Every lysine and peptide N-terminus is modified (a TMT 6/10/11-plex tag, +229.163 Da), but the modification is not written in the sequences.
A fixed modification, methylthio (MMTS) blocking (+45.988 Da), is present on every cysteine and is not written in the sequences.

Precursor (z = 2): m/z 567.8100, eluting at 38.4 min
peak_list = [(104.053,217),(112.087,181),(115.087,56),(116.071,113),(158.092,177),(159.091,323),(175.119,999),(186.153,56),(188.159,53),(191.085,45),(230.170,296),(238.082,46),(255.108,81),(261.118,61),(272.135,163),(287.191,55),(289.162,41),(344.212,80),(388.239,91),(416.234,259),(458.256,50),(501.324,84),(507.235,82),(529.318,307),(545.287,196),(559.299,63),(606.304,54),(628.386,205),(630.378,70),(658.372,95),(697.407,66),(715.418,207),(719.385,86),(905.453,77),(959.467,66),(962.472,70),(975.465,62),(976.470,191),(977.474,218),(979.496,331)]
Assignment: GEIVSMNR
Confidence: 99%
PTMs: only the fixed ones | Chemical formula: C44[13C]4H84N13[15N]O15S | Matched intensity: 61% | Bond coverage: 7 of 7 | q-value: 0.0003 | Taxon: Oryctolagus cuniculus | Measured neutral mass: 1133.605 Da
Explained peaks: 104.053 -> imm. M, 112.087 -> imm. R-NH3, 158.092 -> y1-NH3+, 175.119 -> y1+, 230.170 -> whole tag, 272.135 -> y2-NH3+, 287.191 -> b1+, 289.162 -> y2+, 388.239 -> a2+, 416.234 -> b2+, 501.324 -> a3+, 507.235 -> y4+, 529.318 -> b3+, 559.299 -> prec-NH3++, 606.304 -> y5+, 628.386 -> b4+, 697.407 -> b5-H2O+, 715.418 -> b5+, 719.385 -> y6+

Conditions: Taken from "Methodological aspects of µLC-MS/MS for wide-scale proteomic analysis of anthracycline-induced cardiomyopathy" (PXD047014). Taxonomy: Oryctolagus cuniculus. Sample conditions: strain: New Zealand White; material: left ventricular myocardium; tmt channels: daunorubicin-treated and saline control, 3 animals each. The digestion used trypsin. Run on Q Exactive, fragmented with HCD.